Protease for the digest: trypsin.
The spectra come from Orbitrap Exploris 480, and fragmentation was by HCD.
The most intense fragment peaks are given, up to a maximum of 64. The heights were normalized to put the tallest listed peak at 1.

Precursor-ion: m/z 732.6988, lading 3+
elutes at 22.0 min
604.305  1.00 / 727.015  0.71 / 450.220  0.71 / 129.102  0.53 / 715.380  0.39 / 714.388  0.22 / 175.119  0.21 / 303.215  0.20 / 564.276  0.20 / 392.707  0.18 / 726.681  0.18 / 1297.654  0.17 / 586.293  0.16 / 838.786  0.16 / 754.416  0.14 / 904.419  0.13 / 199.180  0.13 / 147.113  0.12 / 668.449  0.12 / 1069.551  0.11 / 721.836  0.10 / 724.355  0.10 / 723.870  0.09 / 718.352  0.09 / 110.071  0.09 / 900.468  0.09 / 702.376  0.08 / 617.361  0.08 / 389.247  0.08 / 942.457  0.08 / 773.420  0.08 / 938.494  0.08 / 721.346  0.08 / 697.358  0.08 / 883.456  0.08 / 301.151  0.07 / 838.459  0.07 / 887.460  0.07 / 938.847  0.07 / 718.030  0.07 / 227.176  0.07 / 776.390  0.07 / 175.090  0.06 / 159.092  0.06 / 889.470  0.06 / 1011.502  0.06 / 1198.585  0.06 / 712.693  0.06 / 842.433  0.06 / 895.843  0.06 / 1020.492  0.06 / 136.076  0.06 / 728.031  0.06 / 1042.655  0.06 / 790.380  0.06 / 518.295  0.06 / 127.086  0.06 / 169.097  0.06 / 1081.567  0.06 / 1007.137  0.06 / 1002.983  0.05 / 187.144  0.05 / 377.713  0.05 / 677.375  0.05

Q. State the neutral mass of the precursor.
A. Subtract 1.00728 from the m/z and multiply the result by 3: 2195.075 Da.

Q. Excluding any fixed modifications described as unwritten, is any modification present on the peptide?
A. None.

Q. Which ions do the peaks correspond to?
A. 175.12 (y1+ +R), 389.25 (y3+ +LT), 518.30 (y4+ +E), 617.36 (y5+ +V), 754.42 (y6+ +H), 377.71 (y6++), 883.46 (y7+ +E), 1069.55 (y8+ +W), 1198.59 (y9+ +E), 1297.65 (y10+ +V), 942.46 (y15++), 1020.49 (y16++ +R), 392.71 (b7++), 450.22 (b8++ +D), 564.28 (b10++ +VE), 721.84 (b12++ +WE), 904.42 (b15++ +HVE), 1011.50 (b17++ +LT), 1002.98 (b17-NH3++), 129.10 (a2+), 726.68 (parent-H2O+++), 727.02 (parent-NH3+++), 110.07 (immonium H), 159.09 (immonium W)

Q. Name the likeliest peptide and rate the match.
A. VGRAERDDVEWEHVELTR (0.99)

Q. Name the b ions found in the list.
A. b7, b8, b10, b12, b15 and b17.

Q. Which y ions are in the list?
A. y1, y3, y4, y5, y6, y7, y8, y9, y10, y15 and y16.

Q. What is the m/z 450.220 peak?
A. The ion at m/z 450.220 is b8++, corresponding to the first 8 residues (VGRAERDD), charge 2+.

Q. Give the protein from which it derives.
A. Uncharacterized protein (Amuc_0570, B2UPD0), residues 34 to 51.